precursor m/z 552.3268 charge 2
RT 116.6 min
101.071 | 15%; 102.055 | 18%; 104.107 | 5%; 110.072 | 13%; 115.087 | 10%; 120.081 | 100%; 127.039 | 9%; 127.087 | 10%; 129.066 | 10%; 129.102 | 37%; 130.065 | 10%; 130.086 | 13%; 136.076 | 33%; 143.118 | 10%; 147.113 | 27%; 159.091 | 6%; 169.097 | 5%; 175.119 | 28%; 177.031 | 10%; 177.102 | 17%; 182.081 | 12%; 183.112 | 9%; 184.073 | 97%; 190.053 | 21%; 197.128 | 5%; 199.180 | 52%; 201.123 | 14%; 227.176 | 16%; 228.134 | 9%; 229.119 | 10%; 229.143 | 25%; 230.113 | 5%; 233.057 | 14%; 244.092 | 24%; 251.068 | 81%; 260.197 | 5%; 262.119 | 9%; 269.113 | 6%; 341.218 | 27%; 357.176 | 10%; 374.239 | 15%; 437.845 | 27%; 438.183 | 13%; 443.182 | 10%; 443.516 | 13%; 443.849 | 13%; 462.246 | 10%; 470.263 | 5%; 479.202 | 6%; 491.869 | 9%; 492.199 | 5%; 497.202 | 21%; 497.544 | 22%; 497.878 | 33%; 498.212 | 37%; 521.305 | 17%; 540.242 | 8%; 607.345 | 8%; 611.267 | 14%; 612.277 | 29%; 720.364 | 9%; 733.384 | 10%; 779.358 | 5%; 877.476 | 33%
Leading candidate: LLDQIFNLK (99%)
Share of listed intensity explained: 29% | Cleavages seen: 6 of 8 | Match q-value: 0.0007 | Protein match: Uncharacterized protein (D9Q98_010162, A0A9D4YWY1) | Location: 8-16 | Protein's organism: Chlorella vulgaris
Interpreted peaks:
mz,ion
147.11,y1
260.20,y2
374.24,y3
521.31,y4
877.48,y7
227.18,b2
470.26,b4
129.10,y1-H2O
130.09,y1-NH3
199.18,a2
357.18,internal LDQ
101.07,imm. Q
120.08,imm. F

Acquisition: organism=Chlorella vulgaris. The study compares protein extraction from the green alga Chlorella vulgaris by classical microwave treatment and by a self-developed spark discharge (plasma), and looks at protein modifications to judge which method is gentler. Proteins were recovered from the supernatant and the pellet, processed either directly after treatment or after 2 h incubation on ice. Sample conditions: material: whole cells; treatment: spark discharge; extract: pellet; time: directly processed. Cleaved with trypsin. Tandem mass spectra were obtained on Q Exactive by means of HCD fragmentation.